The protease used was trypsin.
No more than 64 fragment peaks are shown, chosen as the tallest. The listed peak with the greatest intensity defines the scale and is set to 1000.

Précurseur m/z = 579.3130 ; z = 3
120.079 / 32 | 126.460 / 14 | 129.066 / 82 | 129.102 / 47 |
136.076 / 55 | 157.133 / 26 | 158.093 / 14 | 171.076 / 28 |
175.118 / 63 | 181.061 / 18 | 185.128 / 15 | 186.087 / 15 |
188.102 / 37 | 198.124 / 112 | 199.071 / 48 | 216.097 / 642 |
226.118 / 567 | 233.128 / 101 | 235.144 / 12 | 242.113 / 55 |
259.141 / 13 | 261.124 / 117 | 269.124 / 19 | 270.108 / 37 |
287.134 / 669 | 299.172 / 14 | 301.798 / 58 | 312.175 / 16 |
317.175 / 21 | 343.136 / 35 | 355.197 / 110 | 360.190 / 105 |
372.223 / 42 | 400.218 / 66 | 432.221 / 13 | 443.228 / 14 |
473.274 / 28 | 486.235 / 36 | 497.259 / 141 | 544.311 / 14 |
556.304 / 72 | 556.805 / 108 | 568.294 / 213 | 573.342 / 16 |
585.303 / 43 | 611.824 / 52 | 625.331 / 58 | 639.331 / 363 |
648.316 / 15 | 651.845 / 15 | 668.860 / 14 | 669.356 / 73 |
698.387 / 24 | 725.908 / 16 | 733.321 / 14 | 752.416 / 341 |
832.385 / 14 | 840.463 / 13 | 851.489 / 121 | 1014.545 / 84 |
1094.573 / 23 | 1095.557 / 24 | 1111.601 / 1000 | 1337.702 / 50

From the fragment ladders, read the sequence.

For precursor m/z 579.3130 and charge 3+: neutral mass 1734.917 Da.

We read the y series from the C-terminus, starting from water plus a proton (19.018):
y1 175.118: +156.100 = R
y2 312.175: +137.057 = H
y4 497.259: +185.084 = a gap, perhaps A + N, or G + Q
y5 568.294: +71.035 = A
y6 639.331: +71.037 = A
y7 752.416: +113.085 = L/I
y8 851.489: +99.073 = V
y9 1014.545: +163.056 = Y
y10 1111.601: +97.056 = P
From the last y ion to the whole peptide (MH+): 624.32 = residues left unassigned

Starting from a proton (1.007), the b series reads from the N-terminus:
b2 216.097: +215.090 = a gap, perhaps N + T, or Q + S
b3 287.134: +71.037 = A
b4 400.218: +113.084 = L/I
b6 625.331: +225.113 = a gap, perhaps P + Q

The steps fix (215.090 Da)AL(225.113 Da)PYVLAA(185.084 Da)HR, where a mass stands for residues that they leave open. L stands for leucine or isoleucine, which have the same mass.

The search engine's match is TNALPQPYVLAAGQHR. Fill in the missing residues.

Gap 215.090 -> TN (215.091)
Gap 225.113 -> PQ (225.111)
Gap 185.084 -> GQ (185.080)
Its calculated mass is 1734.917 Da, and the precursor gives 1734.917.

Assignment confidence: almost certain
Peak assignments:
ion	m/z
internal-AG	129.066
immonium Y	136.076
internal-AL-CO	157.133
y1-NH3	158.093
y1	175.118
internal-AL	185.128
internal-NA	186.087
a2	188.102
internal-PQ-CO	198.124
b2-NH3	199.071
b2	216.097
internal-PQ	226.118
internal-PY-CO	233.128
a3	259.141
internal-PY	261.124
b3-H2O	269.124
b3-NH3	270.108
b3	287.134
internal-NAL	299.172
y2	312.175
internal-PYV	360.190
a4	372.223
b4	400.218
internal-PYVL	473.274
internal-PQPY	486.235
y4	497.259
internal-PYVLA	544.311
y10++	556.304
y5	568.294
internal-PQPYV	585.303
y11-NH3++	611.824
b6	625.331
y6	639.331
y12++	668.860
internal-PQPYVL	698.387
y7	752.416
y8	851.489
y9	1014.545
y10-NH3	1094.573
y10	1111.601